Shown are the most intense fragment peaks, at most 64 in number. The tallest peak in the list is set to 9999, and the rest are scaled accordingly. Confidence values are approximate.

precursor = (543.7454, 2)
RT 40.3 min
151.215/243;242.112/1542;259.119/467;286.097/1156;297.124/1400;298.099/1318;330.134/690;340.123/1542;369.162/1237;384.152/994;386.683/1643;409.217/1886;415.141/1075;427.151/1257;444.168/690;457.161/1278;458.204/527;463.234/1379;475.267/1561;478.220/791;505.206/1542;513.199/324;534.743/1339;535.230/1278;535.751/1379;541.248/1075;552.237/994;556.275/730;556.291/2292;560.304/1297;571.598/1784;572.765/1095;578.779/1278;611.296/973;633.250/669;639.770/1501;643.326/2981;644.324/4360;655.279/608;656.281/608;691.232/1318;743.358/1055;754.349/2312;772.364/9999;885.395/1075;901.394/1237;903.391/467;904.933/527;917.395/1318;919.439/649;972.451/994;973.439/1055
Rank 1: GGAQ[Deamidated]ESFFSR - secure
Molecular formula: C47H67N13O17
Precursor mass error: -1.4 ppm
Bond coverage: 6 of 9
Annotation:
m/z 297.124: b4-H2O
m/z 298.099: b4-NH3
m/z 386.683: y6^2+
m/z 409.217: y3
m/z 427.151: b5-NH3
m/z 444.168: b5
m/z 478.220: y8-NH3^2+
m/z 513.199: b6-H2O
m/z 534.743: p-H2O^2+
m/z 535.230: p-NH3^2+
m/z 556.291: y4
m/z 643.326: y5
m/z 754.349: y6-H2O
m/z 772.364: y6
m/z 901.394: y7
m/z 972.451: y8

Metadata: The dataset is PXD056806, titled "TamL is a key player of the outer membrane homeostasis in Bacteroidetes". Sampled organism(s): Flavobacterium johnsoniae. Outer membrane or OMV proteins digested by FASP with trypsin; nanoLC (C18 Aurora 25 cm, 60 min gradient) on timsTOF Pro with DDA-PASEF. Recorded for this sample: medium: CYE medium. Peptides were produced with trypsin as the protease. Tandem mass spectra were obtained on timsTOF Pro.